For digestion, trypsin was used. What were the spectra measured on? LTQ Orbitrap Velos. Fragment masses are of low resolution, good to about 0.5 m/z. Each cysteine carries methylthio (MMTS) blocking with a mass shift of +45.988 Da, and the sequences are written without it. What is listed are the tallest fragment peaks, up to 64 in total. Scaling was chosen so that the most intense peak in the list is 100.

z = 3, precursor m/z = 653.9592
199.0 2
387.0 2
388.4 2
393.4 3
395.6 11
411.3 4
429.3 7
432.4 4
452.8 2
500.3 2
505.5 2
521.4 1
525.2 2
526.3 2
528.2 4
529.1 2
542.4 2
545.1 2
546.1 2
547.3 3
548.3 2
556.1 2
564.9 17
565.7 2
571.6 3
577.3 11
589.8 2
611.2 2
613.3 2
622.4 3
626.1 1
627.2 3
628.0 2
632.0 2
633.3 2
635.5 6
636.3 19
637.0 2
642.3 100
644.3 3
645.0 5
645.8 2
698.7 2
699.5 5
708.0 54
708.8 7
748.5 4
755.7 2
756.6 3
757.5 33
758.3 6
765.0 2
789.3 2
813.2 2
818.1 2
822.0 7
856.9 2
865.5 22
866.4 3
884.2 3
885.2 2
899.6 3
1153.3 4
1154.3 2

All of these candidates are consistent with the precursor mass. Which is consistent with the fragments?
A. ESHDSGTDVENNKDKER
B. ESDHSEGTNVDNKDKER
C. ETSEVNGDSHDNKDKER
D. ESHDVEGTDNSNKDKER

Option C: ETSEVNGDSHDNKDKER.

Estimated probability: 99%
Peak assignments: [(432.4, "y3"), (547.3, "y4"), (395.6, "y6 2+"), (564.9, "y9 2+"), (622.4, "y10 2+"), (708.0, "y12 2+"), (757.5, "y13 2+"), (822.0, "y14 2+"), (865.5, "y15 2+"), (613.3, "y10-H2O 2+"), (528.2, "b5-H2O"), (577.3, "b11-H2O 2+ or y15 3+"), (529.1, "b5-H2O 13C")]